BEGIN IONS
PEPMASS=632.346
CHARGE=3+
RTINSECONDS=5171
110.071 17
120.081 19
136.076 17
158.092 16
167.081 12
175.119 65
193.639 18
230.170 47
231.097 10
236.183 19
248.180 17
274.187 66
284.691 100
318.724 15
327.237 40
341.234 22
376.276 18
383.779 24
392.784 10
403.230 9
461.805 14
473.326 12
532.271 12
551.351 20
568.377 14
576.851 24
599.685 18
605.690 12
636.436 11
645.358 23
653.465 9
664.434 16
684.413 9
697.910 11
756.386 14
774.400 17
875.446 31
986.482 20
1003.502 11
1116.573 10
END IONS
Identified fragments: b3-H3PO4++ (284.691) | y2 (274.187) | y1 (175.119) | cleaved tag (230.170) | y7 (875.446) | b8-H3PO4++ (576.851) | y5 (645.358) | b4-H3PO4++ (341.234) | y8-NH3 (986.482) | p-H3PO4+++ (599.685) | b1++ (193.639) | y6 (774.400) | y1-NH3 (158.092) | b3-H3PO4 (568.377) | y6-H2O (756.386) | b6-H3PO4++ (461.805) | y4 (532.271) | y8 (1003.502) | b10-H3PO4++ (697.910) | TE internal (231.097) | y3 (403.230)
Putative peptide: [+229.1629]-RLS[+79.9663]LLQTELEEVR
Match confidence: very strong
Calculated monoisotopic mass: 1894.0128 Da
Protein's organism: Homo sapiens
Residues the ladder does not order: L2-L5

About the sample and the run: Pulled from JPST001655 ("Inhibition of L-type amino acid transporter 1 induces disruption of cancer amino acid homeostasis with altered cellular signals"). Species of origin: Homo sapiens. Sample conditions: material: biliary tract cancer cells; strain: KKU-213; time: 30 min; extract: Fe(III)-IMAC phosphopeptide enrichment. Digestion: trypsin. Data were collected on Q Exactive.